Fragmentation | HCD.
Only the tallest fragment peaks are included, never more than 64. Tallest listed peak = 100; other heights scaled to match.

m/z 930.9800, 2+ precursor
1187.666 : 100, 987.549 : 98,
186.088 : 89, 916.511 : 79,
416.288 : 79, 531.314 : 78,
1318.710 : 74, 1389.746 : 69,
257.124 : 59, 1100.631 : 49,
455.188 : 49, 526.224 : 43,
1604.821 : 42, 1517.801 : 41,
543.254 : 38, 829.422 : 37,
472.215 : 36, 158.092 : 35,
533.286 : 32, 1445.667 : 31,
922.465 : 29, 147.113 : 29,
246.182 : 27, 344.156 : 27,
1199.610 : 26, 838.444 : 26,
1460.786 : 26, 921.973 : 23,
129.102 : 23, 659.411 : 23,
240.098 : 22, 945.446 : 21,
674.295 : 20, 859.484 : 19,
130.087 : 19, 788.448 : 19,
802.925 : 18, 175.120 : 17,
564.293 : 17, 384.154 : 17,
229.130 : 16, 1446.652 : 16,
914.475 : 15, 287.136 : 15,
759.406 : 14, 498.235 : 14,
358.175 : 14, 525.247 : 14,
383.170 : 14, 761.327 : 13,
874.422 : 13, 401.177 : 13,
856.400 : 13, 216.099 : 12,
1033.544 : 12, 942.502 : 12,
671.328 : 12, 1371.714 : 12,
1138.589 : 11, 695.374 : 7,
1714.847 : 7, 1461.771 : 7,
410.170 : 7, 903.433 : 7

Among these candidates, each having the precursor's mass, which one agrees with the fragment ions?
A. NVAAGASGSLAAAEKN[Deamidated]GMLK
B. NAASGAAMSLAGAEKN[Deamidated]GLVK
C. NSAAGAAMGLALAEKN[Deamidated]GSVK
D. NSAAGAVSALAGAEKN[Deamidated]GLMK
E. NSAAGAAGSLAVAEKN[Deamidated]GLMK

B

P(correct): 0.99
Marked peaks: {"129.102": "y1-H2O", "130.087": "y1-NH3", "147.113": "y1", "158.092": "a2", "186.088": "b2", "216.099": "internal ASG", "229.130": "a3", "240.098": "b3-NH3", "246.182": "y2", "257.124": "b3", "287.136": "internal AASG", "344.156": "b4", "383.170": "b5-H2O", "384.154": "b5-NH3", "401.177": "b5", "416.288": "y4", "455.188": "b6-NH3", "472.215": "b6", "525.247": "b7-H2O", "526.224": "b7-NH3", "531.314": "y5", "543.254": "b7", "659.411": "y6", "674.295": "b8", "695.374": "y14^2", "759.406": "y16^2", "761.327": "b9", "788.448": "y7", "802.925": "y17^2", "838.444": "y18^2", "856.400": "b10-H2O", "859.484": "y8", "874.422": "b10", "916.511": "y9", "921.973": "precursor-H2O^2", "922.465": "precursor-NH3^2", "945.446": "b11", "987.549": "y10", "1100.631": "y11", "1187.666": "y12", "1318.710": "y13", "1389.746": "y14", "1445.667": "b16", "1460.786": "y15", "1517.801": "y16", "1604.821": "y17", "1714.847": "b19"}